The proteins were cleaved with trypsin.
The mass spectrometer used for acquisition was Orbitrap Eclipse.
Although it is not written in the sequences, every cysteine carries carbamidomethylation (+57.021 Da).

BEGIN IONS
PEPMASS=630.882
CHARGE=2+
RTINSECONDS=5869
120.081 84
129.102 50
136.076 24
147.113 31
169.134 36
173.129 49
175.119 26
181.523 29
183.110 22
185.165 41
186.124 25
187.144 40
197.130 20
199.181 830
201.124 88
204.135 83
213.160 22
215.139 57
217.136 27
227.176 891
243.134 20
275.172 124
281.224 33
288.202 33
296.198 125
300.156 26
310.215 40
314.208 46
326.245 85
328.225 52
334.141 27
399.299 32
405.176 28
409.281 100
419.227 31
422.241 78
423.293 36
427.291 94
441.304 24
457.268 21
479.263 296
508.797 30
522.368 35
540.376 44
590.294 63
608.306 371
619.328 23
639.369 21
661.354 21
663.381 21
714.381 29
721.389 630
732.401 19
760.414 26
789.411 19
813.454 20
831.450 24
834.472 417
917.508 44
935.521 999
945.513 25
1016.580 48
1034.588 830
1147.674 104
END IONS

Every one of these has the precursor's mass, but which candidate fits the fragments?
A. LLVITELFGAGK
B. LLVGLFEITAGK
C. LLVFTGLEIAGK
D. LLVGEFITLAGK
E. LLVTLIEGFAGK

Which one? E, LLVTLIEGFAGK.

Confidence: confident, 99%
Peak identities:
mz,ion
147.11,y1
204.14,y2
275.17,y3
422.24,y4
479.26,y5
608.31,y6
721.39,y7
834.47,y8
935.52,y9
1034.59,y10
1147.67,y11
227.18,b2
326.25,b3
427.29,b4
540.38,b5
129.10,y1-H2O
186.12,y2-H2O
590.29,y6-H2O
917.51,y9-H2O
1016.58,y10-H2O
508.80,y10-H2O++
409.28,b4-H2O
522.37,b5-H2O
199.18,a2
399.30,a4
173.13,internal VT-CO
185.17,internal LV-CO
187.14,internal TL-CO
197.13,internal TL-H2O
201.12,internal VT
213.16,internal LV
215.14,internal TL
243.13,internal IE
296.20,internal LVT-H2O
300.16,internal IEG
310.22,internal TLI-H2O
314.21,internal LVT
328.23,internal TLI
334.14,internal EGF
405.18,internal EGFA
457.27,internal TLIE
120.08,F immonium